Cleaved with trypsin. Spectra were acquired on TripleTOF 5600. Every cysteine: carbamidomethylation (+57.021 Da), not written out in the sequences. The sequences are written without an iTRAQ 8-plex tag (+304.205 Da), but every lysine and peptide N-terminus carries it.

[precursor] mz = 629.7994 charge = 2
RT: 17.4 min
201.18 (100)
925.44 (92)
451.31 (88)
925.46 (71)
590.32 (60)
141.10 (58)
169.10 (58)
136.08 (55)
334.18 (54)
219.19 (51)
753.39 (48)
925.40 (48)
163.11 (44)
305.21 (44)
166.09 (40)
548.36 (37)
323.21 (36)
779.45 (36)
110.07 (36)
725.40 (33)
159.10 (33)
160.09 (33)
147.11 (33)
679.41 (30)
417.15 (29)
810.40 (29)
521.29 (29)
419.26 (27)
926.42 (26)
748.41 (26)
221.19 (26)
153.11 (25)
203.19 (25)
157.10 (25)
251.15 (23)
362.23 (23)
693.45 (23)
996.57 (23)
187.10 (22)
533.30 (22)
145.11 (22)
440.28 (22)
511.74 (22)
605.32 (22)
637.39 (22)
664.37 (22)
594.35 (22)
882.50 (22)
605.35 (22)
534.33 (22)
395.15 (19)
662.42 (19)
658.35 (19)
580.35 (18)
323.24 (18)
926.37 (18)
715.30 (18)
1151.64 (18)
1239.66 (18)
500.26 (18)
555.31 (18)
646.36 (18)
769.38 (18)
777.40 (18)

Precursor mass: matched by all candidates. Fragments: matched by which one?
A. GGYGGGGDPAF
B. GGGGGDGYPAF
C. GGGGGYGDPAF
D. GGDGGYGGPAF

C fits best.

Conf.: secure, 99%
Fragment matches:
  136.08 immonium Y
  334.18 y3
  362.23 b1
  419.26 b2
  533.30 b4
  590.32 b5
  725.40 a6
  753.39 b6
  810.40 b7
  925.44 b8